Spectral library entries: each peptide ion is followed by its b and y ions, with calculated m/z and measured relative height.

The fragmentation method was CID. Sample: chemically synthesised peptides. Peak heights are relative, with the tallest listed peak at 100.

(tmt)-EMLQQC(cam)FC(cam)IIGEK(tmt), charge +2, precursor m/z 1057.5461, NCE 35
359.213  35 <b(1)>, 376.276  74 <y(1)>, 490.253  50 <b(2)>, 505.318  13 <y(2)>
548.307  3 <y(7)^2>, 562.340  100 <y(3)>, 603.337  45 <b(3)>, 675.424  53 <y(4)>
692.352  1 <y(9)^2>, 731.396  52 <b(4)>, 756.381  2 <y(10)^2>, 788.508  24 <y(5)>
812.923  4 <y(11)^2>, 859.455  41 <b(5)>, 878.443  3 <y(12)^2>, 948.539  31 <y(6)>
1019.485  23 <b(6)>, 1095.607  23 <y(7)>, 1166.554  20 <b(7)>, 1255.638  30 <y(8)>
1326.584  15 <b(8)>, 1383.696  25 <y(9)>, 1439.668  14 <b(9)>, 1511.755  12 <y(10)>
1552.752  17 <b(10)>, 1609.774  3 <b(11)>, 1624.839  6 <y(11)>, 1738.816  7 <b(12)>
1755.879  4 <y(12)>

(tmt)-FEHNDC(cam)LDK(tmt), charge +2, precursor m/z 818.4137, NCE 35
376.276  97 <y(1)>, 377.239  28 <b(1)>, 491.303  14 <y(2)>, 506.281  46 <b(2)>
565.777  6 <y(7)^2>, 604.387  8 <y(3)>, 630.298  4 <y(8)^2>, 630.779  1 <b(8)^2>
643.340  18 <b(3)>, 757.383  17 <b(4)>, 764.417  93 <y(4)>, 872.410  94 <b(5)>
879.444  15 <y(5)>, 993.487  28 <y(6)>, 1032.441  8 <b(6)>, 1130.546  45 <y(7)>
1145.525  9 <b(7)>, 1259.589  15 <y(8)>, 1260.552  100 <b(8)>

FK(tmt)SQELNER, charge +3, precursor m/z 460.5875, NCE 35
175.119  35 <y(1)>, 209.606  1 <y(3)^2>, 253.170  5 <b(2)^2>, 266.148  1 <y(4)^2>
296.686  4 <b(3)^2>, 304.162  11 <y(2)>, 360.716  22 <b(4)^2>, 394.698  16 <y(6)^2>
418.204  39 <y(3)>, 425.237  24 <b(5)^2>, 438.215  84 <y(7)^2>, 481.779  8 <b(6)^2>
505.334  70 <b(2)>, 531.289  57 <y(4)>, 538.801  8 <b(7)^2>, 592.366  13 <b(3)>
603.322  100 <b(8)^2>, 616.843  10 <y(8)^2>, 660.331  54 <y(5)>, 720.424  4 <b(4)>
788.390  2 <y(6)>, 849.467  2 <b(5)>, 875.422  2 <y(7)>